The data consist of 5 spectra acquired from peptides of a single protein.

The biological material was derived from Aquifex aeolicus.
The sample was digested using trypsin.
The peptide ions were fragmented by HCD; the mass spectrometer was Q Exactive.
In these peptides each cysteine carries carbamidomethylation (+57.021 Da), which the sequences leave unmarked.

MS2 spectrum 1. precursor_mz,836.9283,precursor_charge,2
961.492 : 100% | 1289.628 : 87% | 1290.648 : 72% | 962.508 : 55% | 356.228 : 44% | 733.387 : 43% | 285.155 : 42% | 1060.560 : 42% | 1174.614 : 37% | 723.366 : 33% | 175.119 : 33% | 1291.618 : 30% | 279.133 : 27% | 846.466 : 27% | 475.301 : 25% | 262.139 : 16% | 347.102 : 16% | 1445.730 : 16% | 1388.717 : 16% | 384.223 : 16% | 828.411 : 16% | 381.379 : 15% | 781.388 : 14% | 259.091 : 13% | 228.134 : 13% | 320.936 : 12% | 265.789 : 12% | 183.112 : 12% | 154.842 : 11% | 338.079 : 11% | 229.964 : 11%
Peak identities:
y(1)	175.119
y(4)	475.301
y(6)	733.387
y(7)	846.466
y(8)	961.492
y(9)	1060.560
y(10)	1174.614
y(11)	1289.628
y(12)	1388.717
y(13)	1445.730
y(13)²⁺	723.366
b(3)	228.134
b(4)	285.155
b(5)	384.223
a(5)	356.228
precursor-NH3²⁺	828.411
internal EE	259.091
Putative IDs:
1. AGVGVDNVDIEEATKR (0.99)

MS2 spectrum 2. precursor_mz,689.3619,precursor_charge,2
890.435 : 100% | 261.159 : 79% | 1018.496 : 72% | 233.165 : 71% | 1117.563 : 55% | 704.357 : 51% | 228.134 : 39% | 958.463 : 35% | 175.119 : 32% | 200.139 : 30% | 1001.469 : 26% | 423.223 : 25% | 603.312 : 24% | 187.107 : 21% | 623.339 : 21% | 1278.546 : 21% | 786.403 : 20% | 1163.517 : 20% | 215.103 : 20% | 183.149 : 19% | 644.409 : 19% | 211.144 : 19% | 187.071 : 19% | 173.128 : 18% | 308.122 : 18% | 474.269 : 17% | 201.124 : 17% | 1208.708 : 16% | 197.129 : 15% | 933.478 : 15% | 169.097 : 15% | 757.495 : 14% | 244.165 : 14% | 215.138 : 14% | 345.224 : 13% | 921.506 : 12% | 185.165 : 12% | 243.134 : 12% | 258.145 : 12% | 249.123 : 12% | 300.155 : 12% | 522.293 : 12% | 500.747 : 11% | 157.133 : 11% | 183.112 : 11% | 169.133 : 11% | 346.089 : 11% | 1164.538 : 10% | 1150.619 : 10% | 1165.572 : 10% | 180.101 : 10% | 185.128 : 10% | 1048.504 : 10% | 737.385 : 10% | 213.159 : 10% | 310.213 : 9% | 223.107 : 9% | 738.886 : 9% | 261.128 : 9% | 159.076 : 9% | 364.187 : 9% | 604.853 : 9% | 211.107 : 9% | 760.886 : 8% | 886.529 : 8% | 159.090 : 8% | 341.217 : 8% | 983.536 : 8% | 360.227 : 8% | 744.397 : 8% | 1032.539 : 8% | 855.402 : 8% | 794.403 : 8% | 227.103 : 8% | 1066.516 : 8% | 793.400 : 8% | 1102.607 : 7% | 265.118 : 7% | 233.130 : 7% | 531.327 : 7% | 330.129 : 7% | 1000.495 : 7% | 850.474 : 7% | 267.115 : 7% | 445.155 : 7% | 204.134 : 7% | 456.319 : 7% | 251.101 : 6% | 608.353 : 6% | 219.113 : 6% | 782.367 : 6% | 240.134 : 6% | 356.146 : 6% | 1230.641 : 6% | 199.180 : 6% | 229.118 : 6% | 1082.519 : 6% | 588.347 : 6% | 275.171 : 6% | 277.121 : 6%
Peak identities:
y(1)	175.119
y(3)	345.224
y(4)	474.269
y(5)	603.312
y(6)	704.357
y(7)	890.435
y(8)	1018.496
y(9)	1117.563
y(10)	1230.641
b(2)	261.159
b(3)	360.227
y(8)-H2O	1000.495
y(8)-NH3	1001.469
y(8)-H2O²⁺	500.747
a(2)	233.165
internal EGI	300.155
internal LVQ	341.217
imm. W	159.090
Putative IDs:
1. FLVQWTEEGIR (0.99)
Likely interfering peptide: VDDDFYTVFEK (2+), giving b(2) 215.103, b(3) 330.129, y(3) 423.223, b(4) 445.155, y(4) 522.293, y(5) 623.339, y(6) 786.403, y(8) 1048.504, y(10) 1278.546

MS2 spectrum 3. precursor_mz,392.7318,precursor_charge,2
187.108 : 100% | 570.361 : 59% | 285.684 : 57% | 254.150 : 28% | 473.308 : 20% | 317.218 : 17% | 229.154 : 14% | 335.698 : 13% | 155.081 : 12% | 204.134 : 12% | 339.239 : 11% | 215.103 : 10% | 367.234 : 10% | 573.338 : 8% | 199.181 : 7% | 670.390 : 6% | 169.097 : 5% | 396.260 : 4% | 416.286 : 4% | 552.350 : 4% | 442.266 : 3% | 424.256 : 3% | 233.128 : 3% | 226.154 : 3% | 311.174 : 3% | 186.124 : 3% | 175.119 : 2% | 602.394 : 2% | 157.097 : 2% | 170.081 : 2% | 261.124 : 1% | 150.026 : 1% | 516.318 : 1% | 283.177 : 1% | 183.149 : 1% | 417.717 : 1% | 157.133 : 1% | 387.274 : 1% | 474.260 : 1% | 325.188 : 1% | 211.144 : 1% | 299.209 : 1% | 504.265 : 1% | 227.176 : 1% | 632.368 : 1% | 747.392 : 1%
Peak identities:
y(2)	204.134
y(3)	317.218
y(4)	416.286
y(5)	473.308
y(6)	570.361
y(6)²⁺	285.684
b(2)	215.103
y(2)-H2O	186.124
y(3)-H2O	299.209
a(2)	187.108
internal PG	155.081
internal GV	157.097
internal VPG	254.150
internal PGVI	367.234
internal PGVIG	424.256
Putative IDs:
1. DVPGVIGK (0.99)

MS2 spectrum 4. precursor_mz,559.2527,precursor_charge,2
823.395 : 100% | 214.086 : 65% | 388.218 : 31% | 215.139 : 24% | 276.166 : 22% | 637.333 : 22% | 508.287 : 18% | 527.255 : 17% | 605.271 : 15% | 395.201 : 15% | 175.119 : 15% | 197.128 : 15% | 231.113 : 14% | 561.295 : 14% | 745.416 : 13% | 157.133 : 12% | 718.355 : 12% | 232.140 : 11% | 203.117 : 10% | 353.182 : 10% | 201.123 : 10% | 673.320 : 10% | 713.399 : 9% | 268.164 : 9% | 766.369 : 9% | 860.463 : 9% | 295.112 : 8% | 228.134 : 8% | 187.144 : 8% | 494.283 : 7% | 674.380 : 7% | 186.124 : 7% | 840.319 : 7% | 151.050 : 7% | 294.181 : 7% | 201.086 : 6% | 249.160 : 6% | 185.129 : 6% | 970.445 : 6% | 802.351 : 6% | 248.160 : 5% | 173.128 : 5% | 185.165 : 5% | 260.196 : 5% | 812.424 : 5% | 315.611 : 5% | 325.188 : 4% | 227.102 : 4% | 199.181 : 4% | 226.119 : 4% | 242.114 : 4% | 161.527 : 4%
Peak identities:
y(1)	175.119
y(2)	232.140
y(3)	395.201
y(4)	508.287
y(5)	637.333
y(6)	766.369
y(7)	823.395
b(2)	295.112
b(2)-CH4SO	231.113
precursor-CH4SO²⁺	527.255
Putative IDs:
1. FM[+15.9949]GEELYGR (0.99)

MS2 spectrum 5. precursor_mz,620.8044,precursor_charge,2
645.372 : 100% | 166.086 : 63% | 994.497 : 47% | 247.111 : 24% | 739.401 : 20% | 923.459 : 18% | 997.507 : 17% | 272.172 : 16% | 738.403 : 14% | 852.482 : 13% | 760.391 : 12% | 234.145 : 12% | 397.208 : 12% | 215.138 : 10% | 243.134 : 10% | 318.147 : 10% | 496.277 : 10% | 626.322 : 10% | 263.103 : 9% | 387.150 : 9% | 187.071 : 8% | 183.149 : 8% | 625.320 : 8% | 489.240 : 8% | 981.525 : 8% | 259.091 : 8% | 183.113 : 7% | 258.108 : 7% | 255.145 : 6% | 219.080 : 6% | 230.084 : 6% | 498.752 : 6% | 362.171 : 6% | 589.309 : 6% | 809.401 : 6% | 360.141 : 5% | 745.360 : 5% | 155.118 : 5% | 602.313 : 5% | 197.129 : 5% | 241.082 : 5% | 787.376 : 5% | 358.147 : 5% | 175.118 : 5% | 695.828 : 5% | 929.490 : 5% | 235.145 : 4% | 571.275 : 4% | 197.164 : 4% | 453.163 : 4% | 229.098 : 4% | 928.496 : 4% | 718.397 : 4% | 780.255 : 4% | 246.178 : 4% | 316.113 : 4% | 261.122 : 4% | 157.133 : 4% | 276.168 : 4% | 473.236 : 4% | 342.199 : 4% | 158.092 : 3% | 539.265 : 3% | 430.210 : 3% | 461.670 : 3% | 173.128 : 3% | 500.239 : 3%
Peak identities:
y(1)	175.118
y(2)	272.172
y(5)	645.372
y(6)	760.391
y(7)	923.459
y(8)	994.497
y(9)²⁺	571.275
b(2)	247.111
b(3)	318.147
y(1)-NH3	158.092
y(2)-NH3	255.145
y(8)-NH3²⁺	489.240
b(2)-CH4SO	183.113
b(2)-H2O	229.098
Putative IDs:
1. VM[+15.9949]AYDPYIPR (0.99)

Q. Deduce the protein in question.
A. D-3-phosphoglycerate dehydrogenase (serA, O67741).

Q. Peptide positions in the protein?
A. AGVGVDNVDIEEATKR (72-87), FMGEELYGR (134-142), VMAYDPYIPR (167-176), FLVQWTEEGIR (345-355), DVPGVIGK (468-475).

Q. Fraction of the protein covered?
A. 54 of 533 residues, which is 10%.